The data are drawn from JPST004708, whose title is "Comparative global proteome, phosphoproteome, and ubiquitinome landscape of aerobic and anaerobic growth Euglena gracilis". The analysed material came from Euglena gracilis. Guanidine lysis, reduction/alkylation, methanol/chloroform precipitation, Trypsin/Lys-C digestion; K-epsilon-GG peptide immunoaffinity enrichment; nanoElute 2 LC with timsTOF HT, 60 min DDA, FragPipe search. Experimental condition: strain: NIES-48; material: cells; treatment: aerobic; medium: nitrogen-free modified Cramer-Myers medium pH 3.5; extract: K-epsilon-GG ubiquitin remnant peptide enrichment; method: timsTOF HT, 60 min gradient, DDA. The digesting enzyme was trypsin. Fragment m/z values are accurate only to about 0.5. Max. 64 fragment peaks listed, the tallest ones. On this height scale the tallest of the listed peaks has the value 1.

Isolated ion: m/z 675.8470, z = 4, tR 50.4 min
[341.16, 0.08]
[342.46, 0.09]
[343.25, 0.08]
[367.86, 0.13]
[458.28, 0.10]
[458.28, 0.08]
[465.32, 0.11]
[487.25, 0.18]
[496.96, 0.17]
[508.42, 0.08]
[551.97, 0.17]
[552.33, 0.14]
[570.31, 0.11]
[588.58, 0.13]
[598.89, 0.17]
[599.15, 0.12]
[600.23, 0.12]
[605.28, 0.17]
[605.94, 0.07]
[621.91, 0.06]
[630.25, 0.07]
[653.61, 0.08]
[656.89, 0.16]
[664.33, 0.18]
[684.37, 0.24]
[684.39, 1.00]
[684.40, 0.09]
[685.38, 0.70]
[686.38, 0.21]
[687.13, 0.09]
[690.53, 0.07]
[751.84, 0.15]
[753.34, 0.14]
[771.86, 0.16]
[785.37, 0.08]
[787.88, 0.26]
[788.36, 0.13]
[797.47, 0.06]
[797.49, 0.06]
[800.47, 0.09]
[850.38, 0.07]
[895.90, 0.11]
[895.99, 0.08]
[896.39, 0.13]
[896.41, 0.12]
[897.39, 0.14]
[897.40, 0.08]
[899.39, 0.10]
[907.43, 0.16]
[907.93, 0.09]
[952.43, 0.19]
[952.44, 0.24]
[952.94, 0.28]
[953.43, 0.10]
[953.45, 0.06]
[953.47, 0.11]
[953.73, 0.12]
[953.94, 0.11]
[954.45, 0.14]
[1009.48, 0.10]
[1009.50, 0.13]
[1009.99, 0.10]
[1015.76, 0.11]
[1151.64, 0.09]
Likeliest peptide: ASEVFHGRM(ox)AMLGVAGC(cam)LIPELLGR
Confidence: moderate, 65%
Runners-up: ASEVFHGRMAM(ox)LGVAGC(cam)LIPELLGR (very low, 25%)
The site of the modification is ambiguous.
Observed mass: 2699.359 Da
Fragment annotation (best match):
[341.16, 0.08] [unknown]
[342.46, 0.09] [unknown]
[343.25, 0.08] [unknown]
[367.86, 0.13] [unknown]
[458.28, 0.10] [y4]
[458.28, 0.08] [unknown]
[465.32, 0.11] [unknown]
[487.25, 0.18] [unknown]
[496.96, 0.17] [unknown]
[508.42, 0.08] [unknown]
[551.97, 0.17] [b10++]
[552.33, 0.14] [unknown]
[570.31, 0.11] [y5-NH3]
[588.58, 0.13] [unknown]
[598.89, 0.17] [unknown]
[599.15, 0.12] [unknown]
[600.23, 0.12] [unknown]
[605.28, 0.17] [unknown]
[605.94, 0.07] [unknown]
[621.91, 0.06] [unknown]
[630.25, 0.07] [unknown]
[653.61, 0.08] [unknown]
[656.89, 0.16] [unknown]
[664.33, 0.18] [unknown]
[684.37, 0.24] [unknown]
[684.39, 1.00] [y6]
[684.40, 0.09] [unknown]
[685.38, 0.70] [unknown]
[686.38, 0.21] [unknown]
[687.13, 0.09] [unknown]
[690.53, 0.07] [unknown]
[751.84, 0.15] [b14++]
[753.34, 0.14] [unknown]
[771.86, 0.16] [unknown]
[785.37, 0.08] [unknown]
[787.88, 0.26] [unknown]
[788.36, 0.13] [unknown]
[797.47, 0.06] [y7]
[797.49, 0.06] [unknown]
[800.47, 0.09] [unknown]
[850.38, 0.07] [unknown]
[895.90, 0.11] [b17++]
[895.99, 0.08] [unknown]
[896.39, 0.13] [unknown]
[896.41, 0.12] [unknown]
[897.39, 0.14] [unknown]
[897.40, 0.08] [unknown]
[899.39, 0.10] [unknown]
[907.43, 0.16] [unknown]
[907.93, 0.09] [unknown]
[952.43, 0.19] [unknown]
[952.44, 0.24] [b18++]
[952.94, 0.28] [unknown]
[953.43, 0.10] [unknown]
[953.45, 0.06] [unknown]
[953.47, 0.11] [unknown]
[953.73, 0.12] [unknown]
[953.94, 0.11] [unknown]
[954.45, 0.14] [unknown]
[1009.48, 0.10] [unknown]
[1009.50, 0.13] [unknown]
[1009.99, 0.10] [unknown]
[1015.76, 0.11] [y19++]
[1151.64, 0.09] [unknown]